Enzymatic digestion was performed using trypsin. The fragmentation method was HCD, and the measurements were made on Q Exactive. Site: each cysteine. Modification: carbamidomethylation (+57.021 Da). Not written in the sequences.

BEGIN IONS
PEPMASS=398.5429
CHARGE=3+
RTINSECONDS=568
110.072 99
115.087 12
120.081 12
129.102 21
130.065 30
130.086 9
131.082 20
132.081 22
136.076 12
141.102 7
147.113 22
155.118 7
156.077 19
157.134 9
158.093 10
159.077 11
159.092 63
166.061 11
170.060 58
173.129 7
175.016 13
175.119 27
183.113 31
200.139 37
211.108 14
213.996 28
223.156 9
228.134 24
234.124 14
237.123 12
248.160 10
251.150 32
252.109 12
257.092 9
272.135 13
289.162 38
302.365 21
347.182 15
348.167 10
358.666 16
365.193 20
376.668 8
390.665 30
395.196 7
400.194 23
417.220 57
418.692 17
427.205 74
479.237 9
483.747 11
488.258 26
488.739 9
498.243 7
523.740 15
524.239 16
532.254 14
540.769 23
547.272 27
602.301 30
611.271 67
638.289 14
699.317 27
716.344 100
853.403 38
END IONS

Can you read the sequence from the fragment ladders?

The precursor at m/z 398.5429, charge 3+, has a neutral mass of 1192.607 Da.

Stepping through the y ions from the C-terminus, beginning from water plus a proton (19.018):
y1 175.119: +156.101 = R
y2 289.162: +114.043 = N
y3 417.220: +128.058 = Q
y4 488.258: +71.038 = A
y5 602.301: +114.043 = N
y6 716.344: +114.043 = N
y7 853.403: +137.059 = H
Interval from the last y ion to the full peptide (MH+): 340.21 = residues left unassigned

What the steps support is [340.21]HNNAQNR; they leave the rest open.

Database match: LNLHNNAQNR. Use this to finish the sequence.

340.21 Da is LNL, whose residues add up to 340.211.
The peptide's calculated mass is 1192.606 Da.

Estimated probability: 0.99
Labelled peaks: y1 = 175.12; y2 = 289.16; y3 = 417.22; y4 = 488.26; y5 = 602.30; y6 = 716.34; y7 = 853.40; y7^2 = 427.21; y8^2 = 483.75; y9^2 = 540.77; b2 = 228.13; y1-17 = 158.09; y2-17 = 272.14; y3-17 = 400.19; y6-17 = 699.32; y7-17^2 = 418.69; y9-17^2 = 532.25; b2-17 = 211.11; a2 = 200.14; int. LH-28 = 223.16; int. LH = 251.15; int. HN = 252.11; int. NLH = 365.19; int. NLHN = 479.24; immonium H = 110.07